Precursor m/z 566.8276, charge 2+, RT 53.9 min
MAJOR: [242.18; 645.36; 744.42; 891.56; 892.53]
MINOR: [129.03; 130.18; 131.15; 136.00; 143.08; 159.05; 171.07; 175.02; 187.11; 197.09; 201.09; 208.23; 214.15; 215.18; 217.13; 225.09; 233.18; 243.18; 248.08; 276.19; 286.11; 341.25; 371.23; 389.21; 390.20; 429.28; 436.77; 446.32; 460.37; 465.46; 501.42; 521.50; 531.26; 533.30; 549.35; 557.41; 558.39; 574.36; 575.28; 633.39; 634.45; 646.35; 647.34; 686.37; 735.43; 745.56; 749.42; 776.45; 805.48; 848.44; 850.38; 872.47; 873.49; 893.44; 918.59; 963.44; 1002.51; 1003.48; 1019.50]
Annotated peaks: {"175.02": "y(1)", "276.19": "y(2)", "446.32": "y(4)", "574.36": "y(5)", "645.36": "y(6)", "891.56": "y(8)", "1019.50": "y(9)", "242.18": "b(2)", "429.28": "y(4)-NH3", "557.41": "y(5)-NH3", "1002.51": "y(9)-NH3", "501.42": "y(9)-H2O²⁺", "225.09": "b(2)-NH3", "214.15": "a(2)", "460.37": "a(4)", "389.21": "b(3) or y(3)", "744.42": "y(7) or b(7)", "575.28": "y(5)+i", "646.35": "y(6)+i", "892.53": "y(8)+i", "1003.48": "y(9)-NH3+i"}
Sequences that fit:
  LQFVAQGLTR - firm
Modifications: none
Mass error: +0.5 ppm
Neutral mass: 1131.641 Da

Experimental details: The peptides come from proteins digested with trypsin. Instrument: Orbitrap Fusion, HCD. Fragment masses are of low resolution, good to about 0.5 m/z.